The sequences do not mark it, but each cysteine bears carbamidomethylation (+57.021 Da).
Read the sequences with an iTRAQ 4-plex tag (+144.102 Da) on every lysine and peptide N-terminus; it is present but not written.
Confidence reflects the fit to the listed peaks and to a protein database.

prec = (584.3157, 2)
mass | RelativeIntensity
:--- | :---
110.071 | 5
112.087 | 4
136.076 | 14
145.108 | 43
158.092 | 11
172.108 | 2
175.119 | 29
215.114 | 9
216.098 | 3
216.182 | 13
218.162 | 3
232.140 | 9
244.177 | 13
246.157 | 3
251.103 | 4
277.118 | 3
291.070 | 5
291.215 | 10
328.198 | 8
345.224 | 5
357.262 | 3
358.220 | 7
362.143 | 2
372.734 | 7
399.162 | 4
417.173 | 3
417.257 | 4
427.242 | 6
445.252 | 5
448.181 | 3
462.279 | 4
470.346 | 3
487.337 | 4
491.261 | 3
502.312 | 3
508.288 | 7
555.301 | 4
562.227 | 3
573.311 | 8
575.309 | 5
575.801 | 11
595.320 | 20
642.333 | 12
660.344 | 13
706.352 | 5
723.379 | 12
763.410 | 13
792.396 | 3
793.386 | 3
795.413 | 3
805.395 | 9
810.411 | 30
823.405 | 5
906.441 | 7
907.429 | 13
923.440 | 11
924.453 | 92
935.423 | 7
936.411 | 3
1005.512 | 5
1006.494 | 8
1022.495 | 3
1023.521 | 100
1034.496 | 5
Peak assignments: 112.087: imm(R-NH3); 136.076: imm(Y); 145.108: whole tag; 158.092: y(1)-NH3; 175.119: y(1); 215.114: y(2)-NH3; 216.098: int SQ; 216.182: a(1); 232.140: y(2); 244.177: b(1); 251.103: int SY; 328.198: y(3)-NH3; 345.224: y(3); 358.220: b(2); 417.173: int NSQS; 417.257: a(3); 427.242: b(3)-H2O; 445.252: b(3); 491.261: y(4)-NH3; 508.288: y(4); 555.301: b(4)-H2O; 573.311: b(4); 575.309: p-H2O²⁺; 575.801: p-NH3²⁺; 595.320: y(5); 642.333: b(5)-H2O; 660.344: b(5); 706.352: y(6)-NH3; 723.379: y(6); 792.396: y(7)-H2O; 793.386: y(7)-NH3; 795.413: a(6); 805.395: b(6)-H2O; 810.411: y(7); 823.405: b(6); 906.441: y(8)-H2O; 907.429: y(8)-NH3; 924.453: y(8)
Interpretation: VNSQSYLGR [near certain]
Formula: C47[13C]3H82N15[15N]O16
Calculated mass: 1166.6166 Da
Error: +0.2 ppm
Bonds covered: 8 of 8
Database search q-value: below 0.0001
Taxon: Mus musculus
Precursor neutral mass: 1166.617 Da
Residues whose order the peaks leave open: none

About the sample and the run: In terms of species, the sample is from Mus musculus. Sample conditions: material: sperm; itraq mix: Cmtm4 knockout and wild type. Protease: trypsin. Tandem mass spectra were obtained on Q Exactive.